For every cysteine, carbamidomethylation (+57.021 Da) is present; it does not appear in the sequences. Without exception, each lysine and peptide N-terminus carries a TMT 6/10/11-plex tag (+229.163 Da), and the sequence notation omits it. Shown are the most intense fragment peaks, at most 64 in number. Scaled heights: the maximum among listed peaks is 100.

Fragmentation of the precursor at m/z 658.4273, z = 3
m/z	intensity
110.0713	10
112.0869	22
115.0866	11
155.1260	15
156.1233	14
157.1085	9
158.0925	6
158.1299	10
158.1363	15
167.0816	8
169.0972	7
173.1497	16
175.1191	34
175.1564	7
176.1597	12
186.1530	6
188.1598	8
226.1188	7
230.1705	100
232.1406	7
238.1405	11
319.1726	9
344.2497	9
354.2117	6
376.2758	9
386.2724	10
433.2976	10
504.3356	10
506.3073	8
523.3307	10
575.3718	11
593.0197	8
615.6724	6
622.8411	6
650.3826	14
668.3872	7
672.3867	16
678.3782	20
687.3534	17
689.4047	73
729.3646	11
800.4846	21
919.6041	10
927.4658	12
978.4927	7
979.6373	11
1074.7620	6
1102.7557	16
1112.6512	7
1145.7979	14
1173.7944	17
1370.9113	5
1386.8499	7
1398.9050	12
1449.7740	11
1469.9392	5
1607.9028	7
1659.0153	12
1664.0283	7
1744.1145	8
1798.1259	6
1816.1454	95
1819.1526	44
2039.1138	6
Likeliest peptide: KGTKAPQAAGK
Match probability: 0.90
PTMs: only the fixed ones
Elemental formula: C77[13C]16H161N19[15N]4O22
Calculated mass: 1972.2605 Da
Precursor error: -0.2 ppm
Explained intensity: 26%
Species: Homo sapiens
Order taken from the database: G2-K4, P6-Q7
Fragment matches: tag ion (230.1705); y1+ (376.2758); y2+ (433.2976); y3+ (504.3356); y4+ (575.3718); y6+ (800.4846); a4+ (1074.7620); b4+ (1102.7557); a5+ (1145.7979); b5+ (1173.7944); a7+ (1370.9113); y10+ (1386.8499); b7+ (1398.9050); b8+ (1469.9392)

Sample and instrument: The sample was sourced from Homo sapiens. Protein cleavage by trypsin. The experiment used Q Exactive HF-X as its mass spectrometer. Where isotope peaks gave a fragment's charge, it was converted to its singly charged m/z.